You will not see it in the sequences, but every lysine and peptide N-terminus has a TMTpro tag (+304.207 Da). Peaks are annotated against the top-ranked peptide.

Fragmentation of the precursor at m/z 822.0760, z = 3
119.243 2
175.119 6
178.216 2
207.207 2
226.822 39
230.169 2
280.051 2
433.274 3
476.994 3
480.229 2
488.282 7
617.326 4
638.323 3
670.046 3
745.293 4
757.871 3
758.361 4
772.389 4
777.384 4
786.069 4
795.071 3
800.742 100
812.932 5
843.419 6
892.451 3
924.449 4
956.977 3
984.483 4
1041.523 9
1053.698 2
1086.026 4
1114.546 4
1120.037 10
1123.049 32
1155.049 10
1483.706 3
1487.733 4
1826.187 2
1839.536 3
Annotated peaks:
y1	175.119
b1	433.274
y4	488.282
y5	617.326
y13²⁺	757.871
p-CH4SO³⁺	800.742
y7	843.419
b13²⁺	924.449
y9	1041.523
Best candidate: QM(+15.99)LQEMGREPTPEELAER, probability 85% / QMLQEM(+15.99)GREPTPEELAER, probability 5%
The doubt is over which residue is modified.
Modified residues: oxidation on M2
Elemental formula: C96[13C]7H171N27[15N]2O36S2
Calculated monoisotopic mass: 2463.2058 Da
Matched intensity: 45%
Backbone bonds with an ion: 7 of 17
Measured neutral mass: 2463.206 Da

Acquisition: Proteins were proteolysed with trypsin. The experiment used Orbitrap Fusion Lumos as its mass spectrometer.